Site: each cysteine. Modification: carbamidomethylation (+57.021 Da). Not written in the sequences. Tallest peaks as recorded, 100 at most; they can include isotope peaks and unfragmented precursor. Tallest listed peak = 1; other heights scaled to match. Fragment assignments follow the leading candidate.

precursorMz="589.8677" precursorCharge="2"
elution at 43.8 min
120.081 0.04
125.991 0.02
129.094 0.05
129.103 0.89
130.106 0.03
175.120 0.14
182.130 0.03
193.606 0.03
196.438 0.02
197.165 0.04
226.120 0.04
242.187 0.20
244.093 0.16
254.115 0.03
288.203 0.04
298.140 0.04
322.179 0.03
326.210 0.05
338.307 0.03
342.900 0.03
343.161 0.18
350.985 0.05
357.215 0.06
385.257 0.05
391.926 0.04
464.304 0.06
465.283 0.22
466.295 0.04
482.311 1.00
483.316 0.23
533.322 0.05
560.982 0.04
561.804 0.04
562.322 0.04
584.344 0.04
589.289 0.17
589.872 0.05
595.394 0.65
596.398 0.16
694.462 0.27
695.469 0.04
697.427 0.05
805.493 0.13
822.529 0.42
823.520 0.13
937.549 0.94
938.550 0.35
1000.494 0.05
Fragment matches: [(175.120, "y1+ +R"), (288.203, "y2+ +L"), (385.257, "y3+ +P"), (482.311, "y4+ +P"), (595.394, "y5+ +L"), (694.462, "y6+ +V"), (822.529, "y7+ +Q"), (937.549, "y8+ +D"), (533.322, "y9++ +K"), (242.187, "b2+ +LK"), (357.215, "b3+ +D"), (584.344, "b5+ +QV"), (697.427, "b6+ +L"), (465.283, "y4-NH3+"), (805.493, "y7-NH3+"), (589.872, "prec++"), (244.093, "int(DQ)"), (343.161, "int(DQV)"), (483.316, "y4+ 13C"), (596.398, "y5+ 13C"), (695.469, "y6+ 13C"), (938.550, "y8+ 13C")]
Suggested sequence: LKDQVLPPLR
Certainty: 0.99
Theoretical neutral mass: 1177.7183 Da
Error: +2.2 ppm
Matched intensity: 72%
Cleavages seen: 9 of 9
Source protein: Chaperone Ric-8B (RIC8B, Q9NVN3)
Position in protein: 384-393
Species: Homo sapiens
Measured neutral mass: 1177.721 Da

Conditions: organism=Homo sapiens. Peptides were fragmented with HCD.